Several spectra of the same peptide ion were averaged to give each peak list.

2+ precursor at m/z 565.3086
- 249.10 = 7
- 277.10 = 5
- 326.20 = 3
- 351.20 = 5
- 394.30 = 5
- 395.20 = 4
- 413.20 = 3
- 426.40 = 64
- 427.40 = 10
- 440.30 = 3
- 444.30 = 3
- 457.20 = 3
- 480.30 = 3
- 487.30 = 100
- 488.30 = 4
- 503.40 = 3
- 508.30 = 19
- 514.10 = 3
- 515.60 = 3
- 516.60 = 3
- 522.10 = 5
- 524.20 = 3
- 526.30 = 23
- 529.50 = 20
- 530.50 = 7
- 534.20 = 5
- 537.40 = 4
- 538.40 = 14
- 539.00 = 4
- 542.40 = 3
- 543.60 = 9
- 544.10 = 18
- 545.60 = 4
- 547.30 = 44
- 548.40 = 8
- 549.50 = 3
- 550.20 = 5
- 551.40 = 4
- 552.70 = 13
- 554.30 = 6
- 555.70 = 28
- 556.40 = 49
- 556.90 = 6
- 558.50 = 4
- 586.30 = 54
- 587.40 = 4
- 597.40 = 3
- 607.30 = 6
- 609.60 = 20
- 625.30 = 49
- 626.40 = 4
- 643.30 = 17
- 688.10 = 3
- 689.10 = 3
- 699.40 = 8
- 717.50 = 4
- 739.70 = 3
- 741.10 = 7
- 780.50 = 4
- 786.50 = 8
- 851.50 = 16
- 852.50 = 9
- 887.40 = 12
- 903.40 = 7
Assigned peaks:
m/z 487.30: y4
m/z 586.30: y5 +V
m/z 699.40: y6 +L
m/z 786.50: y7 +S
m/z 887.40: y8 +T
m/z 544.10: b5
m/z 643.30: b6 +V
m/z 326.20: b3-H2O
m/z 413.20: b4-H2O
m/z 526.30: b5-H2O
m/z 625.30: b6-H2O
m/z 556.40: precursor-H2O++
m/z 488.30: y4 13C
m/z 587.40: y5 13C
m/z 626.40: b6-H2O 13C
Peptide: ELTSLVPNEK
Confidence in the match: 99%
Modified residues: none
Matched intensity: 46%
Protein match: Translocation protein sec63 (sec63, Q9HGN7)
Residues: 256-265
Organism: Schizosaccharomyces pombe

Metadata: The sample material stems from Schizosaccharomyces pombe. Fragmentation = CID. Fragment tolerance: 0.5 m/z.